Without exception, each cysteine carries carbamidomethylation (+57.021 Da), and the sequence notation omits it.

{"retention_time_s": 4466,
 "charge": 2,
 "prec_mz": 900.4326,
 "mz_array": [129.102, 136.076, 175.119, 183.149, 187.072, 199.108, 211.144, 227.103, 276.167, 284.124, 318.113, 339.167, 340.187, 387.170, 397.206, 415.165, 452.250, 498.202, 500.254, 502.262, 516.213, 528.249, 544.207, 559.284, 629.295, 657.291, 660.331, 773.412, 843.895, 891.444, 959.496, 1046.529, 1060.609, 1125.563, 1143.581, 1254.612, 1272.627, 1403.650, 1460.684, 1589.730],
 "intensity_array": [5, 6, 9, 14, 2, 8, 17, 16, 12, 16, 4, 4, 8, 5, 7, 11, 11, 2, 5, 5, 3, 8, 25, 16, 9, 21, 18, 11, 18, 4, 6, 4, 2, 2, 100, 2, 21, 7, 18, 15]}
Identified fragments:
175.119 y(1) +R
276.167 y(2) +T
502.262 y(4) +PE
559.284 y(5) +G
660.331 y(6) +T
773.412 y(7) +L
959.496 y(8) +W
1046.529 y(9) +S
1143.581 y(10) +P
1272.627 y(11) +E
1403.650 y(12) +M
1460.684 y(13) +G
1589.730 y(14) +E
843.895 y(15)²⁺ +P
211.144 b(2) +LP
340.187 b(3) +E
397.206 b(4) +G
528.249 b(5) +M
657.291 b(6) +E
1125.563 y(10)-H2O
1254.612 y(11)-H2O
183.149 a(2)
500.254 a(5)
629.295 a(6)
187.072 internal EG
199.108 internal PE-CO
227.103 internal PE
284.124 internal PEG
318.113 internal EGM
415.165 internal PEGM
544.207 internal PEGME
Sequences that fit:
* LPEGMEPSWLTGPETR	0.99
Modifications: none; Bond coverage: 14 of 15; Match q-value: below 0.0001; Taxon: Myxococcus xanthus; Measured neutral mass: 1798.851 Da; Order not fixed by the main ion series: P13-E14

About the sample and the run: Species: Myxococcus xanthus DK 1622. Recorded for this sample: strain: DK1622 derivative. Digestion protease: trypsin. Spectra from Q Exactive.